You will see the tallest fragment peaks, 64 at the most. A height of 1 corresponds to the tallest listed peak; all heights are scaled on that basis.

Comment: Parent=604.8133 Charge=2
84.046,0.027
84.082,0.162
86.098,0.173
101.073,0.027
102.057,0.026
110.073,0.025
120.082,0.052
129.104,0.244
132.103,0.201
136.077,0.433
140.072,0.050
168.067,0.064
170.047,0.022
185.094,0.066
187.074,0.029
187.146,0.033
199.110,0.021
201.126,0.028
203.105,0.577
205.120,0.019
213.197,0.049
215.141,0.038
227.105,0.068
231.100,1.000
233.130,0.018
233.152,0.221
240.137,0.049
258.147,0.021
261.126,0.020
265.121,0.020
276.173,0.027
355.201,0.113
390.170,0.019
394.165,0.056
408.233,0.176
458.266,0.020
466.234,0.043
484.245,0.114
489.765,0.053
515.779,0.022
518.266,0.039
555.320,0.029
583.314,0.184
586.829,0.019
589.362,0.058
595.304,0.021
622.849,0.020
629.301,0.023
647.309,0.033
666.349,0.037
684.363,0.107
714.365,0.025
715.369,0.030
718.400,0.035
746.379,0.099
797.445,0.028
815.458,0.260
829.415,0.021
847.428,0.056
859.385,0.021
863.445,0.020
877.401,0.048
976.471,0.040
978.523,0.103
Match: TEYPEKEVTL
Reliability: 99%
Modifications: none
Formula: C54H85N11O20
Calculated mass: 1207.5972 Da
Error: +12.2 ppm
Bonds covered: 7 of 9
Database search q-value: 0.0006
Protein: Ferroptosis suppressor protein 1 (AIFM2, Q9BRQ8)
Protein positions: 163-172
Order taken from the database: T1-E2, K6-E7
Ion assignments:
mz,ion
132.103,y1+
233.152,y2+
589.362,y5+
718.400,y6+
815.458,y7+
408.233,y7++
978.523,y8+
489.765,y8++
231.100,b2+
394.165,b3+
877.401,b7+
976.471,b8+
215.141,y2-H2O+
797.445,y7-H2O+
859.385,b7-H2O+
203.105,a2+
199.110,int. PE-CO
201.126,int. VT
227.105,int. PE
233.130,int. YP-CO
240.137,int. EK-H2O
258.147,int. EK
261.126,int. YP
355.201,int. PEK
390.170,int. EYP
458.266,int. KEVT
484.245,int. PEKE
518.266,int. YPEK
583.314,int. PEKEV
684.363,int. PEKEVT
84.046,imm(E-H2O)
84.082,imm(K-NH3)
86.098,imm(L/I)
102.057,imm(E)
136.077,imm(Y)

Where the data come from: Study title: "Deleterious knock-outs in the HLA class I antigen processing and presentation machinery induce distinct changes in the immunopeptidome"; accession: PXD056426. Taxonomy: Homo sapiens. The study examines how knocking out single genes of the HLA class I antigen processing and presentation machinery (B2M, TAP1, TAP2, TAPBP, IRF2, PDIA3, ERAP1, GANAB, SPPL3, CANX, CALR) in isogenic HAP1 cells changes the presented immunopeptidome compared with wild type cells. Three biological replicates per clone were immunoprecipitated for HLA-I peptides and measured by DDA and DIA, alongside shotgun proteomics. Conditions of this sample: strain: HAP1; material: cultured cells; extract: HLA class I immunopeptides (W6/32 immunoprecipitation). The peptides went into the measurement without being digested by a protease. Spectra from Q Exactive HF, fragmentation method HCD.